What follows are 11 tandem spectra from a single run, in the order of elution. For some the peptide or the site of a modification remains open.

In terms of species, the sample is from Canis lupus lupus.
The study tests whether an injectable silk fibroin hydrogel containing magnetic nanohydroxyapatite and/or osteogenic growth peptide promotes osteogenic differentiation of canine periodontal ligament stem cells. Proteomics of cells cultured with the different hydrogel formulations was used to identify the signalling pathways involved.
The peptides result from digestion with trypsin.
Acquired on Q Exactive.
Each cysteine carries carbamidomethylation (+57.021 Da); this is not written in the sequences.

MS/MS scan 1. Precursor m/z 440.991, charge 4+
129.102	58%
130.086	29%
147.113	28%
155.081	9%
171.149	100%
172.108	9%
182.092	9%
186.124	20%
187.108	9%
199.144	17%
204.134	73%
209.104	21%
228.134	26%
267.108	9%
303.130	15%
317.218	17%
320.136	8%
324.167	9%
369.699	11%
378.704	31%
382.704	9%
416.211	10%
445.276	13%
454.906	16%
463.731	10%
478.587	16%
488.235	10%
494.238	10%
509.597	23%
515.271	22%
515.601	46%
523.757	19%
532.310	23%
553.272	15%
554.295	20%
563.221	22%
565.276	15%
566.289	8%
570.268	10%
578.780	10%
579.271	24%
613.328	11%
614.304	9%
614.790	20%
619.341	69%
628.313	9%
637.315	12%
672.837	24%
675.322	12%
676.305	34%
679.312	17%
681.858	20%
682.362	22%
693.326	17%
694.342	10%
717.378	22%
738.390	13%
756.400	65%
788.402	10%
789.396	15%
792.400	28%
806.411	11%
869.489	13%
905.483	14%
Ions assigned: a2 (171.149) | y2 (204.134) | y7 (619.341) | y8 (756.400) | y1-H2O (129.102) | y8++ (378.704) | y1-NH3 (130.086) | y1 (147.113) | internal VQ (228.134) | y6 (532.310) | y13++ M+1 (682.362) | y14++ (717.378) | internal AH (209.104) | y13++ (681.858) | y16+++ (554.295) | y2-H2O (186.124) | y3 (317.218) | b2 (199.144) | y13+++ (454.906) | y14+++ (478.587) | internal SSGA (303.130) | y9 (869.489) | y8-H2O (738.390) | y5 (445.276) | y12++ (613.328) | y8-H2O++ (369.699) | internal HENI (494.238) | y2-NH3 (187.108) | internal HE (267.108)
Interpretation: VVQAHENIIHSSGAIGK at M+1
Reliability: 0.98
Also possible: none in contention
Bond coverage: 13 of 16 | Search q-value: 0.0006 | Observed mass: 1759.935 Da (M+1 peak) | Stretches of unproven order: E6-I8, G13-A14

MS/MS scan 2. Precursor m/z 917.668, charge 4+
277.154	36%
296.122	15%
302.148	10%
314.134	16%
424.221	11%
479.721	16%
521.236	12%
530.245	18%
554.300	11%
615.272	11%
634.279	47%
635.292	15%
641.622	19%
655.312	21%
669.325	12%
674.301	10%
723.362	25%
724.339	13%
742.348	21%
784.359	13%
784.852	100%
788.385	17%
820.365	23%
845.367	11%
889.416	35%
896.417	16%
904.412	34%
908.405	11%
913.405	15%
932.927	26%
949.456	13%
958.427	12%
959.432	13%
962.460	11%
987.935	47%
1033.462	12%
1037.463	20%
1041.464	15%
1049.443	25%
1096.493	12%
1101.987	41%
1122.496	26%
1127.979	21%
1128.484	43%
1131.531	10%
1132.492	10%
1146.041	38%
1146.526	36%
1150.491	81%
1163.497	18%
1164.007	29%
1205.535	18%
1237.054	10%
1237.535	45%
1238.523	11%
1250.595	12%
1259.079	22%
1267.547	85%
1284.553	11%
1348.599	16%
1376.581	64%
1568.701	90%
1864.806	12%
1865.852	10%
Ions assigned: y13++ (784.852) | y13 (1568.701) | y10 (1267.547) | b11 (1150.491) | b13 (1376.581) | y10++ (634.279) | y21++ (1146.041) | b9 (889.416) | y16++ (904.412) | a11 (1122.496) | y17++ (932.927) | b10 (1049.443) | y14++ (820.365) | y23++ (1259.079) | b7 (655.312) | b8 (742.348) | internal PES (314.134) | a13 (1348.599) | y7 (913.405) | internal PES-H2O (296.122) | y8 (1041.464) | b8-H2O (724.339) | y6 (784.359) | y5 (669.325) | y8++ (521.236) | b16++ (845.367) | b12-H2O++ (615.272) | y4 (554.300) | b11-H2O (1132.492) | internal PGF (302.148)
Interpretation: RPASGADSFCTPEPESLGPAAPGFPEQEDDELHR at M+1
Reliability: 0.99
Also possible: none in contention
Bond coverage: 17 of 33 | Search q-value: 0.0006 | Source protein: Anion exchange protein (SLC4A2, A0A8C0QLX8) | Residues: 7-40 | Observed mass: 3666.643 Da (M+1 peak) | Stretches of unproven order: R1-D7, P12-E13, P14-S16, P19-A20, P22-F24, P25-E26, E31-R34

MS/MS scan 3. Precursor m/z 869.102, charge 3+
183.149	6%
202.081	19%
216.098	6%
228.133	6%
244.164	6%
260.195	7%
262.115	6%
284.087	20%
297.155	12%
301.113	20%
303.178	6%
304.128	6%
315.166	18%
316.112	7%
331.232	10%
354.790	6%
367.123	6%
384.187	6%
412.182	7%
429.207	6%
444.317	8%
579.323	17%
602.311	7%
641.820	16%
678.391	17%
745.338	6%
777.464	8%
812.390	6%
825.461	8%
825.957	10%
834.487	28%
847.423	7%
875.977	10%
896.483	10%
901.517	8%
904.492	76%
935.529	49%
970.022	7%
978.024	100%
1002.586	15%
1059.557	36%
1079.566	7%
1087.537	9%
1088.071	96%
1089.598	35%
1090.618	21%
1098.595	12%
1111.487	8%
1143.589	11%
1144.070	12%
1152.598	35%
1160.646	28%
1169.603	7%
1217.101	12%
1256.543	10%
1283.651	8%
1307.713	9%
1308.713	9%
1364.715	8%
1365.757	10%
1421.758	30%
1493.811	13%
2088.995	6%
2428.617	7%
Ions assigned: y17++ (978.024) | y19++ (1088.071) | y16++ (904.492) | y8 (935.529) | y18++ (1059.557) | y20++ (1152.598) | y7 (834.487) | b3-NH3 (284.087) | b3 (301.113) | y4 (579.323) | y5 (678.391) | y13 (1493.811) | y9 (1098.595) | y21++ (1217.101) | y20-NH3++ (1144.070) | y20-H2O++ (1143.589) | y14++ M+1 (825.957) | y15++ (875.977) | y11 (1283.651) | y14++ (825.461) | y6 (777.464) | b10 (1111.487) | y19-NH3++ (1079.566) | internal EEG (316.112) | internal LN (228.133) | y2 (303.178) | b14-NH3++ (745.338)
Interpretation: GNEEGYFGTRPLNAYTGVVYLQR at M+1
Reliability: 0.99
Also possible: none in contention
Bond coverage: 17 of 22 | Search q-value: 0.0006 | Observed mass: 2604.284 Da (M+1 peak) | Stretches of unproven order: G1-N2, P11-L12, N13-A14, Y20-L21, Q22-R23

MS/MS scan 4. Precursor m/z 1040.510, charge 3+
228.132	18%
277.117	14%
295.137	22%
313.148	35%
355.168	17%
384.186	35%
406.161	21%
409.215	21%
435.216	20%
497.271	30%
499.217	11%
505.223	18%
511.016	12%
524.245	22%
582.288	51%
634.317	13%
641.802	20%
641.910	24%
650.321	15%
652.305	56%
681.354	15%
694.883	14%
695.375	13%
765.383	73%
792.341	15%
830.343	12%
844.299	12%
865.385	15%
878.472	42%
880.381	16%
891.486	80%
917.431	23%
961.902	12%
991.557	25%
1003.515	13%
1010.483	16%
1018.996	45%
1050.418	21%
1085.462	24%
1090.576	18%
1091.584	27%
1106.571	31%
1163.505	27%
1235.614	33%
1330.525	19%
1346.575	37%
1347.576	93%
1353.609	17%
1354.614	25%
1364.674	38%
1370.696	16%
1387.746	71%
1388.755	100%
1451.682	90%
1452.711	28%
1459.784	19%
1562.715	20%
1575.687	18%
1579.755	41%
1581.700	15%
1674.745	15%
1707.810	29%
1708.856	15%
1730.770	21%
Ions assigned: y13 M+1 (1388.755) | b13 M+1 (1347.576) | y8 (891.486) | y13 (1387.746) | y5 (582.288) | b13 (1346.575) | y10 M+1 (1091.584) | y4 (435.216) | y10 (1090.576) | y13-NH3 (1370.696) | y6 (681.354) | b8 (830.343)
Interpretation: TPSSVENDSSNLDPSQAPSLAQPLVFSNSK at M+3
Reliability: 0.90
Also possible: none in contention
Bond coverage: 8 of 29 | Source protein: Ubiquitin associated protein 2 like (UBAP2L, A0A8C0P5M4) | Residues: 316-345 | Observed mass: 3118.508 Da (M+3 peak) | Stretches of unproven order: T1-D8, S9-D13, P14-A17, P18-L20, A21-Q22, P23-L24, S27-K30

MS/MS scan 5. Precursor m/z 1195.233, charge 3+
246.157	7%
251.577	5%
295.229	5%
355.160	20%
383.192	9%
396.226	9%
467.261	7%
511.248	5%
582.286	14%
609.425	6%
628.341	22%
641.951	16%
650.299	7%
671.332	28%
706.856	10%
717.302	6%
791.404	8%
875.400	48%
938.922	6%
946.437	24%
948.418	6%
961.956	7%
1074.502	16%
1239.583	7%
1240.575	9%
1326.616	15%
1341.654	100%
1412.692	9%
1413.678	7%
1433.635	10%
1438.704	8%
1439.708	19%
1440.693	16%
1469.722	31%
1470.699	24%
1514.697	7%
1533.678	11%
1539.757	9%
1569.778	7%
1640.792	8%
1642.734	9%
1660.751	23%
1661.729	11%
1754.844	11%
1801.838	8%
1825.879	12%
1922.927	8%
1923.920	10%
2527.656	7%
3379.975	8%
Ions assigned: y13 (1341.654) | y8 (875.400) | y15 (1469.722) | y13++ (671.332) | y9 (946.437) | b17 (1660.751) | internal QPE (355.160) | y10 (1074.502) | internal PEQVGA (582.286) | y18 (1825.879) | y35-NH3++ (1754.844) | y14++ (706.856) | y19 M+1 (1923.920) | b15 (1433.635) | internal PGLQ (396.226) | y14 (1412.692) | b17-H2O (1642.734) | y19 (1922.927) | y19++ (961.956) | y6 (650.299) | internal PGLQA (467.261) | b16-H2O (1514.697) | y2 (246.157) | b11 (948.418) | internal PEQVG (511.248)
Interpretation: GVGGEGGTEGFQDLEVQPEQVGAPGLQAPQGMSEAR at M+1
Reliability: 0.90
Also possible: none in contention
Bond coverage: 12 of 35 | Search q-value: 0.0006 | Source protein: Nestin (NES, A0A8P0SL16) | Residues: 1097-1132 | Observed mass: 3582.677 Da (M+1 peak) | Stretches of unproven order: G1-F11, Q12-E15, V16-Q17, E19-V21, P24-L26, P29-Q30, G31-E34, A35-R36

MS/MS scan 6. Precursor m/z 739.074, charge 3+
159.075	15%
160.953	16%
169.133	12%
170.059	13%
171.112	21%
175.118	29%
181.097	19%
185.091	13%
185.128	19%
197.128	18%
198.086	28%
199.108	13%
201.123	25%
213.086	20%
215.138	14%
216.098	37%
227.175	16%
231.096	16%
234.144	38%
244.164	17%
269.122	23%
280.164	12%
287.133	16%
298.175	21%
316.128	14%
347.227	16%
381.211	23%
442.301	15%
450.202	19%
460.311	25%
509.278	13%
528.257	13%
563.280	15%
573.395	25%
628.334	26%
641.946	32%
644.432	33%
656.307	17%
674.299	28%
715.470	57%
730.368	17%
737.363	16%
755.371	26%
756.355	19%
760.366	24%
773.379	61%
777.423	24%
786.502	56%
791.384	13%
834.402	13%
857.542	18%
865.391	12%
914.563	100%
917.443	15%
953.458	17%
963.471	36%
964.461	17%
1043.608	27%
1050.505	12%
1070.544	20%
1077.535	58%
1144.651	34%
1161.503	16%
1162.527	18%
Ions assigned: y10 (914.563) | b8 (773.379) | y7 (715.470) | y8 (786.502) | y2 (234.144) | internal SQ (216.098) | y12 (1144.651) | y6 (644.432) | internal SQ-H2O (198.086) | y11 (1043.608) | b8-H2O (755.371) | internal TV (201.123) | y4 (460.311) | y5 (573.395) | internal ASQ-H2O (269.122) | internal PT-CO (171.112) | internal VPT (298.175) | b11 (1070.544) | internal TE-H2O (213.086) | internal PT-H2O (181.097) | internal AL (185.128) | b8-NH3 (756.355) | y9 (857.542) | internal VP (197.128) | b10-H2O (953.458) | internal ASQ (287.133) | internal TE (231.096) | internal LL (227.175) | y3 (347.227) | y4-H2O (442.301) | internal AS (159.075) | internal PT (199.108) | internal VP-CO (169.133) | internal VPT-H2O (280.164)
Interpretation: AASQSTQVPTVTEGAAAALLLSK at M+1
Reliability: 0.99
Also possible: none in contention
Bond coverage: 12 of 22 | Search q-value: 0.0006 | Source protein: Stalled ribosome sensor GCN1 (GCN1, A0A8C0PIM7) | Residues: 579-601 | Observed mass: 2214.200 Da (M+1 peak) | Stretches of unproven order: A1-V8, P9-V11, S22-K23

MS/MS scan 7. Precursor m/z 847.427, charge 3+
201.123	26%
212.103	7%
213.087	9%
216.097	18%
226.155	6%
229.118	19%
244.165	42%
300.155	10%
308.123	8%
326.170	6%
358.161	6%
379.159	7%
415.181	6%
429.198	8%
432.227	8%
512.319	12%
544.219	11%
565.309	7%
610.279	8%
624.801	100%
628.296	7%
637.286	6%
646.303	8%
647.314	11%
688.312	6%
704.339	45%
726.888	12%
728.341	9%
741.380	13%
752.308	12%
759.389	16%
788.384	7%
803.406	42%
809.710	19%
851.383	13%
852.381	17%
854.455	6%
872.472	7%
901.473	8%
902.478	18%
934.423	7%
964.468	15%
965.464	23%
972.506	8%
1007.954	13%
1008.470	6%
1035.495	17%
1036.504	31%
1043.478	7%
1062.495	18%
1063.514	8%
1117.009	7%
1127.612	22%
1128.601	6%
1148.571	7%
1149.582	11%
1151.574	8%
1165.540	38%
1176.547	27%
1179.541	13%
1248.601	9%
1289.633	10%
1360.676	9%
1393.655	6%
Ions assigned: y7 (704.339) | y2 (244.165) | y8 (803.406) | y11 (1176.547) | y10 (1062.495) | y9 (902.478) | b2 (216.097) | b7 (759.389) | b7-H2O (741.380) | y6 (647.314) | y12 (1289.633) | y13 (1360.676) | b6 (646.303) | internal SGY (308.123) | y4 (432.227) | b6-H2O (628.296) | b8 (872.472) | internal SGYA (379.159) | b8-H2O (854.455) | y2-H2O (226.155)
Interpretation: SQTESLLISGYALNCVVGSQGMPK at M+1
Reliability: 0.99
Also possible: none in contention
Bond coverage: 14 of 23 | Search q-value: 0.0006 | Source protein: T-complex protein 1 subunit alpha (TCP1, A0A8C0NFB2) | Residues: 204-227 | Observed mass: 2539.259 Da (M+1 peak) | Stretches of unproven order: S1-Q2, T3-L6, S9-Y11, S19-Q20, G21-M22, P23-K24

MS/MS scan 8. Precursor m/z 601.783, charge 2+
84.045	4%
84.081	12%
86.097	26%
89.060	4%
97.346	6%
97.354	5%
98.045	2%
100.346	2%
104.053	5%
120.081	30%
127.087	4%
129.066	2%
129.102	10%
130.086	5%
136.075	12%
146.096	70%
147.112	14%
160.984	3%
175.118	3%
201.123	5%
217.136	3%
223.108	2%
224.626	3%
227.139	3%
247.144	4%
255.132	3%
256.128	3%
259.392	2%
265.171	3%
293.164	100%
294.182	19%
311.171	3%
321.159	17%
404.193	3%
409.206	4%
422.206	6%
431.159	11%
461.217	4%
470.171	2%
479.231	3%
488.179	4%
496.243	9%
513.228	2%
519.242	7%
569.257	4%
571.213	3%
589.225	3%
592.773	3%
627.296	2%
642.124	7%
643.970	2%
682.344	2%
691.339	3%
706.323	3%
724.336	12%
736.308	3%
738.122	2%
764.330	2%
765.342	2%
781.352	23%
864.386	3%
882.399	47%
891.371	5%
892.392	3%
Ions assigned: a2 (293.164) | a1 (146.096) | y8 (882.399) | immonium F (120.081) | y7 (781.352) | y2 (294.182) | b2 (321.159) | y1 (147.112) | y6 (724.336) | immonium K-NH3 (84.081) | internal PMSD (431.159) | y1-H2O (129.102) | y4 (496.243) | b3 (422.206) | y1-NH3 (130.086) | immonium M (104.053) | b8-H2O (891.371) | b4-H2O (461.217) | y3 (409.206) | y8-H2O (864.386) | b4 (479.231) | internal TGP (256.128) | p-H2O++ (592.773) | b3-H2O (404.193) | y6-H2O (706.323) | y7-NH3 (764.330)
Interpretation: (+26.02)-FFTGPMSDFK
Reliability: 0.80
Also possible: none in contention
Observed mass: 1201.551 Da

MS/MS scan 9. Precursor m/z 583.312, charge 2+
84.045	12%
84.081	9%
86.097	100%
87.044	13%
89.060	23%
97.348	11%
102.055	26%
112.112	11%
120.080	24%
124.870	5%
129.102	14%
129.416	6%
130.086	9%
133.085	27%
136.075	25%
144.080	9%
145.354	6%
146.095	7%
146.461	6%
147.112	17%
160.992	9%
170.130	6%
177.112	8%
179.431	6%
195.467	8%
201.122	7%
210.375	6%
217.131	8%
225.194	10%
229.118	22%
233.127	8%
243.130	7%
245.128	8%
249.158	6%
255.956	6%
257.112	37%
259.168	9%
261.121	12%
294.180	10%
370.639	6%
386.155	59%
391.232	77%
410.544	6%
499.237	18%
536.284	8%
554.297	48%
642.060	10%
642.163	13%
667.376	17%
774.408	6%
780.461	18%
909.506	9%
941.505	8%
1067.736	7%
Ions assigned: immonium L/I (86.097) | y3 (391.232) | b3 (386.155) | y4 (554.297) | b2 (257.112) | immonium E (102.055) | immonium Y (136.075) | immonium F (120.080) | a2 (229.118) | y6 (780.461) | b4 (499.237) | y1 (147.112) | y5 (667.376) | y1-H2O (129.102) | internal YP (261.121) | immonium E-H2O (84.045) | y2 (294.180) | y7 (909.506) | immonium K-NH3 (84.081) | y1-NH3 (130.086) | internal PF (245.128) | internal YP-CO (233.127) | y4-H2O (536.284) | internal PF-CO (217.131) | internal LE (243.130)
Interpretation: (+27.99)-DLELLYPFK
Reliability: 0.90
Also possible: none in contention
Bond coverage: 7 of 8 | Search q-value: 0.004 | Source protein: Epoxide hydrolase 1 (EPHX1, A0A8C0SEZ0) | Residues: 343-351 | Observed mass: 1164.609 Da | Stretches of unproven order: D1-L2

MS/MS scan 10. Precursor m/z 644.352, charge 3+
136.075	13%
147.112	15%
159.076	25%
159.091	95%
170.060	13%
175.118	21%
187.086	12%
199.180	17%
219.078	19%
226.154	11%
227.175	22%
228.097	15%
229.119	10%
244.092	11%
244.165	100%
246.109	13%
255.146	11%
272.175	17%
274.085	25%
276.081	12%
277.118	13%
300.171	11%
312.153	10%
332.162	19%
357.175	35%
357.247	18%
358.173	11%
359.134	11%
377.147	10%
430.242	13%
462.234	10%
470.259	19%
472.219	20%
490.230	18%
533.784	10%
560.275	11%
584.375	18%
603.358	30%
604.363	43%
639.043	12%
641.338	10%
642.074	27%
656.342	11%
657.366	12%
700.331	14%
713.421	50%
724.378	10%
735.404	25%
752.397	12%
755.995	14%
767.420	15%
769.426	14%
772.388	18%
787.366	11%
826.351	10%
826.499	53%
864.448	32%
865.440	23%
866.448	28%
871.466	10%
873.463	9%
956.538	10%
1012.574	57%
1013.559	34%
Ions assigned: y2 (244.165) | immonium W (159.091) | y8 (1012.574) | y7 (826.499) | y6 (713.421) | internal LEN (357.175) | b2 (159.076) | internal LL (227.175) | b5-H2O (472.219) | internal SM (219.078) | internal LENI (470.259) | internal SML (332.162) | y5 (584.375) | b5 (490.230) | y3 (357.247) | internal LL-CO (199.180) | internal IW-CO (272.175) | b3-H2O (228.097) | y1 (147.112) | b7-H2O (700.331) | b3 (246.109) | b8-H2O (787.366) | y2-H2O (226.154) | b4-H2O (359.134) | internal EN (244.092) | internal IW (300.171) | internal LD (229.119) | b4 (377.147) | a5 (462.234)
Interpretation: SASMLLDSIWLENILPK at M+1
Reliability: 0.99
Also possible: none in contention
Bond coverage: 11 of 16 | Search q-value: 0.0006 | Observed mass: 1930.034 Da (M+1 peak) | Stretches of unproven order: S1-A2, L6-I9, N13-I14

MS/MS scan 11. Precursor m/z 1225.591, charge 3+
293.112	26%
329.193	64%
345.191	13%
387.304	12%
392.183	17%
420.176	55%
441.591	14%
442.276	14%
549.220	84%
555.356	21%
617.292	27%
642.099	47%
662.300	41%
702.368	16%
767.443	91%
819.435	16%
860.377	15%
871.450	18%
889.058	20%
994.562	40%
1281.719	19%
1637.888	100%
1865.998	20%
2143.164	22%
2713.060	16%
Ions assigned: y16 (1637.888) | y7 (767.443) | b4 (549.220) | y3 (329.193) | b3 (420.176) | b5 (662.300) | y9 (994.562) | internal PQYLD (617.292) | internal EY (293.112) | y5 (555.356) | y18 (1865.998) | y12 (1281.719) | a3 (392.183) | y16++ (819.435) | b7-H2O (860.377) | y4 (442.276)
Interpretation: (+27.99)-VEYELSEEGDEPQYLDLPSTATSVNIPDLLPGR
Reliability: 0.40
Also possible: none in contention
Observed mass: 3673.751 Da